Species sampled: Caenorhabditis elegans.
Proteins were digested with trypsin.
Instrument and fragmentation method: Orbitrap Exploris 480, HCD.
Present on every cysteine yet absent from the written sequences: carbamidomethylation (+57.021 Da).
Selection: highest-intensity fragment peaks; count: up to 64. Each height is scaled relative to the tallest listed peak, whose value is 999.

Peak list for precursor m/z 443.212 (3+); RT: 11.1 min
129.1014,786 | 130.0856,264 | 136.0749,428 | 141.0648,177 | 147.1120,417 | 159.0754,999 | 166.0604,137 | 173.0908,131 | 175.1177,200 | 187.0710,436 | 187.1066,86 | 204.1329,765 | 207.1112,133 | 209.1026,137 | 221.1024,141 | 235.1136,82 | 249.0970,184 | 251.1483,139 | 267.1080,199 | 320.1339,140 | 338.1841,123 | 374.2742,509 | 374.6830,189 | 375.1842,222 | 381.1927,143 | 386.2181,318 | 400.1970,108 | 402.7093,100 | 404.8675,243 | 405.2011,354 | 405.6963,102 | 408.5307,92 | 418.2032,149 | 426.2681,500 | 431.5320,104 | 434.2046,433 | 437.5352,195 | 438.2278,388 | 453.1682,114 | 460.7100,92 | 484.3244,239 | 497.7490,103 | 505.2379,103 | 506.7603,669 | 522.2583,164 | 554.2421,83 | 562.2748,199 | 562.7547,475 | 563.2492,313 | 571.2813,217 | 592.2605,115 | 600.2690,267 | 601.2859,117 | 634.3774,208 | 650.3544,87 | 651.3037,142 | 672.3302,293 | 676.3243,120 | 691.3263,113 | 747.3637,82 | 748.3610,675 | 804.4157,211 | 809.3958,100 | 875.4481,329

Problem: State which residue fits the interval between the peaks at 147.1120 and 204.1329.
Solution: Between the peaks lies a gap of 57.0209, matching glycine (G), for which the residue mass is 57.0215.

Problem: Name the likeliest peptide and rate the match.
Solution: DAEHALDRTDGK (very high)

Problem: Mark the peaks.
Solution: {"y(1)": 147.11, "y(2)": 204.13, "y(6)": 691.33, "y(7)": 804.42, "y(7) 2+": 402.71, "y(8)": 875.45, "y(8) 2+": 438.23, "y(9) 2+": 506.76, "y(10) 2+": 571.28, "y(11) 3+": 404.87, "b(2)": 187.07, "b(4)": 453.17, "b(9) 2+": 505.24, "b(10) 2+": 562.75, "y(1)-H2O": 129.10, "y(1)-NH3": 130.09, "y(2)-NH3": 187.11, "y(9)-H2O 2+": 497.75, "y(10)-H2O 2+": 562.27, "b(10)-NH3 2+": 554.24, "a(2)": 159.08, "prec-NH3 3+": 437.54, "y(11) 3+ isotope": 405.20}